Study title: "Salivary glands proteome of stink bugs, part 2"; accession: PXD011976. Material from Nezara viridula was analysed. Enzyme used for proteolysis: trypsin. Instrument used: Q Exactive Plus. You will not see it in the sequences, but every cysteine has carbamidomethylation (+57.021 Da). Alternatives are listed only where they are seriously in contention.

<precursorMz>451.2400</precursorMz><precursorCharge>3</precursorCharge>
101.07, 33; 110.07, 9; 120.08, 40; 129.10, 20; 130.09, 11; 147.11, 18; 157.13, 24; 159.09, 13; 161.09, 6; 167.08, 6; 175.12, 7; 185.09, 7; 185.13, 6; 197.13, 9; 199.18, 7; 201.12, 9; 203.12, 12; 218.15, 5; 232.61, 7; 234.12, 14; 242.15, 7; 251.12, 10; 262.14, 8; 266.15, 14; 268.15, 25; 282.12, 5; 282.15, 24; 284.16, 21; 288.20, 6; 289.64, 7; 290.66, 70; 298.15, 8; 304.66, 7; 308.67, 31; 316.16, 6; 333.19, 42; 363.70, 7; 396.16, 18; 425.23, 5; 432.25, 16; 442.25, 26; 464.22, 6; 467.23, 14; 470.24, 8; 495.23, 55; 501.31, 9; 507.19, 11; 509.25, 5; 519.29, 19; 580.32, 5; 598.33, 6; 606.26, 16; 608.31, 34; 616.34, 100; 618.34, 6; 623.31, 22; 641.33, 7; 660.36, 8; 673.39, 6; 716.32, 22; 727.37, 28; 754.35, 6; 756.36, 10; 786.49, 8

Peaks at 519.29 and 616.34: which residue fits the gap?
Taking the difference yields 97.05, in agreement with proline (P), residue mass 97.05.

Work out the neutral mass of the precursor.
1350.698 Da, i.e. (m/z − 1.00728) × 3.

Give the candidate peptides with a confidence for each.
GSHNVLQPSVWK
Estimated confidence: almost certain, 99%

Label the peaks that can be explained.
y(1) at 147.11 | y(2) at 333.19 | y(4) at 519.29 | y(5) at 616.34 | y(5)^2 at 308.67 | b(3) at 282.12 | b(4) at 396.16 | b(5) at 495.23 | b(6) at 608.31 | b(6)^2 at 304.66 | y(1)-H2O at 129.10 | y(1)-NH3 at 130.09 | y(2)-NH3 at 316.16 | y(5)-H2O at 598.33 | y(6)-NH3 at 727.37 | y(6)-H2O^2 at 363.70 | a(5) at 467.23 | a(6) at 580.32 | PSV-H2O internal at 266.15 | PSV internal at 284.16 | PSVW internal at 470.24 | Q immonium at 101.07 | H immonium at 110.07 | W immonium at 159.09